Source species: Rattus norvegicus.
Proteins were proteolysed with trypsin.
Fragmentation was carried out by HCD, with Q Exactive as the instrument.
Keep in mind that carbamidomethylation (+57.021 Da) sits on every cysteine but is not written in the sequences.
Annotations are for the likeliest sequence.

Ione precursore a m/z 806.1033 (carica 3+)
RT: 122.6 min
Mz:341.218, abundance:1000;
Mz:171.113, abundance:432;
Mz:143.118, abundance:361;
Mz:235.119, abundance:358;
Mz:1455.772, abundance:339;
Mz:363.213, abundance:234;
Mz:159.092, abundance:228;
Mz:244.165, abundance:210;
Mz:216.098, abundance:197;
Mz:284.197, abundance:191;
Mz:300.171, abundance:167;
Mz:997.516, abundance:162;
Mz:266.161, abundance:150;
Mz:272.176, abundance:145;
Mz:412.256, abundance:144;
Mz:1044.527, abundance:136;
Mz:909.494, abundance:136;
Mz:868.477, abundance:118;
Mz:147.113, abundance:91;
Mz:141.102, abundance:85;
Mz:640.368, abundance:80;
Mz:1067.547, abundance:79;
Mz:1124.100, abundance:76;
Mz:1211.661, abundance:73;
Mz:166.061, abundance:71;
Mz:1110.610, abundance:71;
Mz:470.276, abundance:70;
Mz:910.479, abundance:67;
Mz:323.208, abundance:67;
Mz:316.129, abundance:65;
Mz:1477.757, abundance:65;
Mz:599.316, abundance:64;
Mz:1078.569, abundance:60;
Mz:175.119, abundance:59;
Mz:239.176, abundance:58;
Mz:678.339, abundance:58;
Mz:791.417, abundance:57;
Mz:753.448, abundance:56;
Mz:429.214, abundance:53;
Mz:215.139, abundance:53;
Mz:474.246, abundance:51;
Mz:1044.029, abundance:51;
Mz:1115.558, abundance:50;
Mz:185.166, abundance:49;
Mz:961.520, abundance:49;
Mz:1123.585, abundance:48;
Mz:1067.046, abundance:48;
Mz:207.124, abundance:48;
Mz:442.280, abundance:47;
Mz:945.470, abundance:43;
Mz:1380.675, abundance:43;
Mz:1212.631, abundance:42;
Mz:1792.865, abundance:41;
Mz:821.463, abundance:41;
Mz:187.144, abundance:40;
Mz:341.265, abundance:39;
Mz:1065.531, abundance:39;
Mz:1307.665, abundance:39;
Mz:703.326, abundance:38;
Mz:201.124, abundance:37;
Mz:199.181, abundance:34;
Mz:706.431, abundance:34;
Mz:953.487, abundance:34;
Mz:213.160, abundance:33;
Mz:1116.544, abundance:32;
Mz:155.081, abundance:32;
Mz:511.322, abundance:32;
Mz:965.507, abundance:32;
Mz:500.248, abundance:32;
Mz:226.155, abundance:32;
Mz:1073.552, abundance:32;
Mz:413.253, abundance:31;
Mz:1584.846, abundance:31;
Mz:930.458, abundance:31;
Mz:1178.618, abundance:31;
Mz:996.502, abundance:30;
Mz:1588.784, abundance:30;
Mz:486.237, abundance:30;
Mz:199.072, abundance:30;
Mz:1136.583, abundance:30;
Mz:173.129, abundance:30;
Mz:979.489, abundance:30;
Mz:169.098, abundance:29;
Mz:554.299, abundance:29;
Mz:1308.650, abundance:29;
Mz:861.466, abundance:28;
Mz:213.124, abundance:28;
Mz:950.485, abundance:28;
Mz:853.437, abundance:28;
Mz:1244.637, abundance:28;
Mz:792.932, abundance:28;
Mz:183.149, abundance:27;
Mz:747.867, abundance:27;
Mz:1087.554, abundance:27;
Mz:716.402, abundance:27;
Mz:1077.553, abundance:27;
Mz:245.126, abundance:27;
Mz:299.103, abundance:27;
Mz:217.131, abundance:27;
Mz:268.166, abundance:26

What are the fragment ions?
147.113  y1 +K
244.165  y2 +P
341.218  y3 +P
412.256  y4 +A
511.322  y5 +V
640.368  y6 +E
753.448  y7 +I
868.477  y8 +D
997.516  y9 +E
1110.610  y10 +I
1211.661  y11 +T
1455.772  y13 +PF
909.494  y16++ +PHK
1067.046  y18++ +WE
1123.585  y19++ +L
171.113  b2 +AV
284.197  b3 +L
470.276  b4 +W
599.316  b5 +E
961.520  b8 +PHK
953.487  b16++
226.155  y2-H2O
323.208  y3-H2O
965.507  y17-NH3++
1078.569  b19-NH3++
143.118  a2
442.280  a4
141.102  internal AP-CO
169.098  internal AP
185.166  internal VL-CO
187.144  internal TI-CO
207.124  internal PH-CO
213.160  internal VL
215.139  internal TI
235.119  internal PH
266.161  internal HK
268.166  internal VAP
272.176  internal LW-CO
300.171  internal LW
316.129  internal WE
363.213  internal PHK
429.214  internal LWE
703.326  internal PFTIED
159.092  immonium W
1067.547  y18++ 13C

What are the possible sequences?
AVLWEPHKPFTIEDIEVAPPK (prob. 0.99)

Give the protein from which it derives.
Alcohol dehydrogenase 1 (Adh1, P06757), residues 13 to 33; the same sequence is also encoded elsewhere (other genes: 2).

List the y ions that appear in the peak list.
y1, y2, y3, y4, y5, y6, y7, y8, y9, y10, y11, y13, y16, y18 and y19.

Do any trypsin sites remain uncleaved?
No site was missed.